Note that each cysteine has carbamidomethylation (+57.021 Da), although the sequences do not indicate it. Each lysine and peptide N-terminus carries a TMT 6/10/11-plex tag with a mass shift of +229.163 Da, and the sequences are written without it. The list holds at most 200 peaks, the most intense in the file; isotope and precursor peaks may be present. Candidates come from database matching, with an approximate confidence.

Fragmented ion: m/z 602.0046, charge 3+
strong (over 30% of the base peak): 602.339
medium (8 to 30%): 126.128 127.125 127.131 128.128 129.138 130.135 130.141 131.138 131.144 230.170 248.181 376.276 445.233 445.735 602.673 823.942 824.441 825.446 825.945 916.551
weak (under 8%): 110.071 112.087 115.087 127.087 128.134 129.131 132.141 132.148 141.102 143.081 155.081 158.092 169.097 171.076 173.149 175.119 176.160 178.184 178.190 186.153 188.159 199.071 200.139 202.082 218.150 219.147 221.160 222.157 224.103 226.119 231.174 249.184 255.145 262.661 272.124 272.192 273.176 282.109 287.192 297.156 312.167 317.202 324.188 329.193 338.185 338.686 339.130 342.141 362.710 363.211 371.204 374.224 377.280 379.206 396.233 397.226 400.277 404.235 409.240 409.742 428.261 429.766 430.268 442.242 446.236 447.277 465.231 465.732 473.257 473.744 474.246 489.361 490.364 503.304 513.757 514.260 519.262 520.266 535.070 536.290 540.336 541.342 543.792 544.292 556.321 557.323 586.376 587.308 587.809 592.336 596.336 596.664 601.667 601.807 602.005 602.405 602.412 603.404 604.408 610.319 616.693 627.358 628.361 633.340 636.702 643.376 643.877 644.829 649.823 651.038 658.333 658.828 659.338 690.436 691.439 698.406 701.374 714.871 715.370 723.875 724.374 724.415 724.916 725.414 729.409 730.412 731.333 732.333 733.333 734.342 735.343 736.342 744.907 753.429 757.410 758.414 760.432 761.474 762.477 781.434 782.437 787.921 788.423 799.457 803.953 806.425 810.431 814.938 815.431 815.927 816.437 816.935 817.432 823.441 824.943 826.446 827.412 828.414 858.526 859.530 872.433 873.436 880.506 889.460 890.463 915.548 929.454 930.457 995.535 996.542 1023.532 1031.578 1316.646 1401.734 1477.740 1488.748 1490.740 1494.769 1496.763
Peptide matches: {"SSDRVDGPASNLK": "confident"}
PTMs: only the fixed ones
Molecular formula: C70[13C]8H132N20[15N]2O26
Theoretical neutral mass: 1802.9892 Da
Precursor error: +1.5 ppm
Bonds covered: 10 of 12
Source protein: Collagen alpha-3(VI) chain (COL6A3, P12111)
Measured neutral mass: 1802.992 Da
Order not shown by the fragments: V5-D6, S10-N11
Annotation:
376.276 y1
489.361 y2
690.436 y4
761.474 y5
858.526 y6
429.766 y6(2+)
915.548 y7
643.376 y10(2+)
317.202 b1
404.235 b2
519.262 b3
338.185 b4(2+)
889.460 b6
445.233 b6(2+)
473.744 b7(2+)
658.333 b11(2+)
714.871 b12(2+)
586.376 y3-NH3
556.321 y9-H2O(2+)
757.410 b5-NH3
379.206 b5-NH3(2+)
872.433 b6-NH3
929.454 b7-NH3
465.231 b7-NH3(2+)
513.757 b8-NH3(2+)
602.005 parent(3+)
226.119 int GPA
272.124 int VDG
371.204 int DRV
112.087 immonium R-NH3
230.170 whole tag
126.128 reporter ion
127.125 reporter ion
127.131 reporter ion
128.128 reporter ion
128.134 reporter ion
129.131 reporter ion
129.138 reporter ion
130.135 reporter ion
130.141 reporter ion
131.138 reporter ion
131.144 reporter ion
132.141 reporter ion isotope
132.148 reporter ion isotope
231.174 whole tag isotope
338.686 b4(2+) isotope
377.280 y1 isotope
430.268 y6(2+) isotope
445.735 b6(2+) isotope
446.236 b6(2+) 2nd isotope
465.732 b7-NH3(2+) isotope
474.246 b7(2+) isotope
490.364 y2 isotope
520.266 b3 isotope
691.439 y4 isotope
715.370 b12(2+) isotope
859.530 y6 isotope
873.436 b6-NH3 isotope
890.463 b6 isotope
916.551 y7 isotope
930.457 b7-NH3 isotope

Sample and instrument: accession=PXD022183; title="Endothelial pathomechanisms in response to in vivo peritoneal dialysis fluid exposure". Organism of origin: Homo sapiens. Digestion of the proteins employed trypsin. The mass spectrometer used was Q Exactive, with HCD as the fragmentation method.